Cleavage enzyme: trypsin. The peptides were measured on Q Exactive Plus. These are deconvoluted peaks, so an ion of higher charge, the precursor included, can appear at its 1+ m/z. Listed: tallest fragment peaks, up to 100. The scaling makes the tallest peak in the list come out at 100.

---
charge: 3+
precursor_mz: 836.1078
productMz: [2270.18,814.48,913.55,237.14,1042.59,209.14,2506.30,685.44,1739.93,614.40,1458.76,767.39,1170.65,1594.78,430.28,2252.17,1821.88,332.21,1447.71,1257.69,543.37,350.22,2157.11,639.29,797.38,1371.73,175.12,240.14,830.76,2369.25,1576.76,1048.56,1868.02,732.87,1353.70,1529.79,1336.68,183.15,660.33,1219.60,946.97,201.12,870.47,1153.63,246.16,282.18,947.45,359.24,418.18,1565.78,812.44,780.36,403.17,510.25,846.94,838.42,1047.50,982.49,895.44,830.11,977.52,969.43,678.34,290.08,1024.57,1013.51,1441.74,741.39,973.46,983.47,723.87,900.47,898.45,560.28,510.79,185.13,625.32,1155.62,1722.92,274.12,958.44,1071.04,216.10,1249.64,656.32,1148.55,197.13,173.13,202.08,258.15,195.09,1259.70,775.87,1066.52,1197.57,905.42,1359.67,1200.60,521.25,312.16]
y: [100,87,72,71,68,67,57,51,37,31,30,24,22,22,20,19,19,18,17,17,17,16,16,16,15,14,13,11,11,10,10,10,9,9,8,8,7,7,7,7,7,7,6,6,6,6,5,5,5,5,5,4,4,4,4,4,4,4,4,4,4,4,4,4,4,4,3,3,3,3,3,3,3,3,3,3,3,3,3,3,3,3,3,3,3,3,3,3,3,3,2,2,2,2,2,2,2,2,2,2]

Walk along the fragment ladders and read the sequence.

Precursor: m/z 836.1078; charge: 3+; neutral mass: 2505.302 Da.

We read the y series from the C-terminus, starting from water plus a proton (19.018):
y1 175.12: +156.10 = R
y2 246.16: +71.04 = A
y3 359.24: +113.08 = L/I
y4 430.28: +71.04 = A
y5 543.37: +113.09 = L/I
y6 614.40: +71.03 = A
y7 685.44: +71.04 = A
y8 814.48: +129.04 = E
y9 913.55: +99.07 = V
y10 1042.59: +129.04 = E
y11 1170.65: +128.06 = Q
y12 1257.69: +87.04 = S
y13 1371.73: +114.04 = N
y14 1458.76: +87.03 = S
y15 1529.79: +71.03 = A
y17 1739.93: +210.14 = perhaps L/I + P (order unknown)
y18 1868.02: +128.09 = K
y20 2157.11: +289.09 = perhaps C(+57.02) + E (order unknown)
y21 2270.18: +113.07 = L/I
y22 2369.25: +99.07 = V
MH+ - last y ion: 137.06 = H

Here is the b series, read from the N-terminus and starting from a proton (1.007):
b2 237.14: +236.13 = perhaps H + V (order unknown)
b3 350.22: +113.08 = L/I
b4 510.25: +160.03 = C(+57.02)
b5 639.29: +129.04 = E
b6 767.39: +128.10 = K
b8 977.52: +210.13 = perhaps L/I + P (order unknown)
b9 1048.56: +71.04 = A
b11 1249.64: +201.08 = perhaps N + S (order unknown)
b12 1336.68: +87.04 = S
b ion 1821.88: +485.20 = a stretch of undetermined residues

What the steps support is HVLC[+57.0215]EK<210.13>ASNSQEVEAALALAR; they leave the rest open. Leu and Ile weigh the same, so both are written L.

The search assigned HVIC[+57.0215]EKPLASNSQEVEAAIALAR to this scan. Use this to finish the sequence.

The gap of 210.13 is PL, calculated 210.137.
Its calculated mass is 2505.301 Da, and the precursor gives 2505.302.

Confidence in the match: confident, 99%
What each peak is:
- y1, 175.12
- int. LA, 185.13
- int. SN, 202.08
- a2, 209.14
- int. SQ, 216.10
- b2, 237.14
- int. EK-H2O, 240.14
- y2, 246.16
- int. EK, 258.15
- int. IC[+57.0215], 274.12
- int. PLA, 282.18
- int. C[+57.0215]E, 290.08
- b3-H2O, 332.21
- b3, 350.22
- y3, 359.24
- int. IC[+57.0215]E, 403.17
- int. C[+57.0215]EK, 418.18
- y4, 430.28
- b4, 510.25
- y5, 543.37
- y6, 614.40
- b11^2, 625.32
- b5, 639.29
- b12-NH3^2, 660.33
- y7, 685.44
- b13-H2O^2, 723.87
- b13^2, 732.87
- b6, 767.39
- b14^2, 797.38
- y8, 814.48
- prec-H2O^3, 830.11
- b15-NH3^2, 838.42
- y17^2, 870.47
- y9, 913.55
- b17^2, 946.97
- b8, 977.52
- b18^2, 982.49
- y10-H2O, 1024.57
- y10, 1042.59
- b9, 1048.56
- y11-NH3, 1153.63
- y11, 1170.65
- b11, 1249.64
- y12, 1257.69
- b12, 1336.68
- y13-H2O, 1353.70
- y13, 1371.73
- y14-NH3, 1441.74
- b13-NH3, 1447.71
- y14, 1458.76
- y15, 1529.79
- b14-NH3, 1576.76
- y17-NH3, 1722.92
- y17, 1739.93
- b16, 1821.88
- y18, 1868.02
- y20, 2157.11
- y21-H2O, 2252.17
- y21, 2270.18
- y22, 2369.25
- prec, 2506.30